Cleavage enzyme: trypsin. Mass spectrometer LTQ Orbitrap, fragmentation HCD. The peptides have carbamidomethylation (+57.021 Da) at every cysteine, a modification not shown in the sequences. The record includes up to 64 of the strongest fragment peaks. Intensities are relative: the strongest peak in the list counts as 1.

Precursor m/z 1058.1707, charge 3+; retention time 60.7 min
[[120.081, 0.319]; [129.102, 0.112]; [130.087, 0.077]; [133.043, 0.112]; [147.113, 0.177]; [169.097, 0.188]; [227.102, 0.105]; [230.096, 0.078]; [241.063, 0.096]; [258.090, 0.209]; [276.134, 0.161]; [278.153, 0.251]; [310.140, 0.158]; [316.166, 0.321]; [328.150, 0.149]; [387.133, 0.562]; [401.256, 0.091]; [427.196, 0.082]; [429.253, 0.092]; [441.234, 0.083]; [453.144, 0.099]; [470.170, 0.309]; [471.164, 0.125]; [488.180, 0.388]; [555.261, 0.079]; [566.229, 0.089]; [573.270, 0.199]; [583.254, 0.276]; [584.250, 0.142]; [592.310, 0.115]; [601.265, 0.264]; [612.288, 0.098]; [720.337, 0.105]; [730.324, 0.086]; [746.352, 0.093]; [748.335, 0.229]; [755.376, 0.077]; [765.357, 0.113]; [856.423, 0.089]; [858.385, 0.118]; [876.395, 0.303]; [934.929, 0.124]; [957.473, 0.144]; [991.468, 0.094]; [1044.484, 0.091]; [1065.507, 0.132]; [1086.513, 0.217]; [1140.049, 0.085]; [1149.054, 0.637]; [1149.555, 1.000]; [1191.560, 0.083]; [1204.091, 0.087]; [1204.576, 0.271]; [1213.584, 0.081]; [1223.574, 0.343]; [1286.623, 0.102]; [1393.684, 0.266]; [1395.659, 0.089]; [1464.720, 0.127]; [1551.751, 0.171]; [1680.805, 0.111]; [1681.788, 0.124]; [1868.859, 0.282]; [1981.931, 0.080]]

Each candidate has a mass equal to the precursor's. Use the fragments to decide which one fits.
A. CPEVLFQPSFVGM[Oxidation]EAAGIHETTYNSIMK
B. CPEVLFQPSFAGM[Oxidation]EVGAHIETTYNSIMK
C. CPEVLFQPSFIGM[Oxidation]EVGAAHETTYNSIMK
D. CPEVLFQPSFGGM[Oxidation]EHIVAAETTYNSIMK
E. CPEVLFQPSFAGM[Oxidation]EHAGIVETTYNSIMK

Answer: A
For the b and y ions, the match counts are 16 for A, 12 for B, 13 for C, 11 for D and 11 for E.

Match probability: 99%
Peaks accounted for:
m/z 120.081: immonium F
m/z 129.102: y1-H2O+
m/z 130.087: y1-NH3+
m/z 133.043: a1+
m/z 147.113: y1+
m/z 230.096: a2+
m/z 258.090: b2+
m/z 278.153: y2+
m/z 387.133: b3+
m/z 592.310: y5+
m/z 612.288: y10++
m/z 746.352: b6+
m/z 755.376: y6+
m/z 856.423: y7+
m/z 934.929: y17++
m/z 957.473: y8+
m/z 1086.513: y9+
m/z 1223.574: y10+
m/z 1286.623: b11-H2O+
m/z 1393.684: y12+
m/z 1464.720: y13+
m/z 1868.859: y17+